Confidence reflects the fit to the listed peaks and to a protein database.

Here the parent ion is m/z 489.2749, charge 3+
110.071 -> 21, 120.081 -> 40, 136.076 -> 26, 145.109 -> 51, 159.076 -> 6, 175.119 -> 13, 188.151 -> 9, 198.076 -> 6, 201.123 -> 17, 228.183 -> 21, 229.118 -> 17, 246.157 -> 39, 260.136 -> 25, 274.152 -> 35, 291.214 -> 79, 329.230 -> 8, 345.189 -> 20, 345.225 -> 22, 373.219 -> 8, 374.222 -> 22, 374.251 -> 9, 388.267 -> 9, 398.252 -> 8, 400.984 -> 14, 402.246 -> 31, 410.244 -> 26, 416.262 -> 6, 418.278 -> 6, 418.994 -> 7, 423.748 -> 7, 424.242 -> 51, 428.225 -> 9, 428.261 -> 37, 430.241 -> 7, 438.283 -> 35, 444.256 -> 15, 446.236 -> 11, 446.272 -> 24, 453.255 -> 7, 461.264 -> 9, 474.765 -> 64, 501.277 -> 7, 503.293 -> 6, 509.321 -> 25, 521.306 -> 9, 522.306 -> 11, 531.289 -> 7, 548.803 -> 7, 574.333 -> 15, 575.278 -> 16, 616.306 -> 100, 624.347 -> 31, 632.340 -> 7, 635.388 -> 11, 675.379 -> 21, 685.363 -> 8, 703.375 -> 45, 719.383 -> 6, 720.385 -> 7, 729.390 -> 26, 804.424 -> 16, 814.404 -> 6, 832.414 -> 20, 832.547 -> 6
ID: [iTRAQ4plex]-EAVGDLLDAFK[iTRAQ4plex] (99%)
Modified residues: an iTRAQ 4-plex tag on the N-terminus and an iTRAQ 4-plex tag on K11
Monoisotopic mass: 1464.8068 Da
Matched intensity: 47%
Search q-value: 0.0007
Source protein: Eukaryotic translation initiation factor 4 gamma 1 (Eif4g1, Q6NZJ6)
Organism: Mus musculus
Order not fixed by the main ion series: none
Peak labels: 120.081 is imm(F) | 145.109 is tag ion | 201.123 is internal DL-CO | 229.118 is internal DL | 246.157 is a1 | 274.152 is b1 | 291.214 is y1 | 345.189 is b2 | 416.262 is a3 | 438.283 is y2 | 444.256 is b3 | 474.765 is y7-NH3++ | 501.277 is b4 | 509.321 is y3 | 616.306 is b5 | 624.347 is y4 | 729.390 is b6

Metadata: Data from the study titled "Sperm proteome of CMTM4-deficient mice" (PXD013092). Organism(s): Mus musculus. Enzyme: trypsin. The data come from Q Exactive.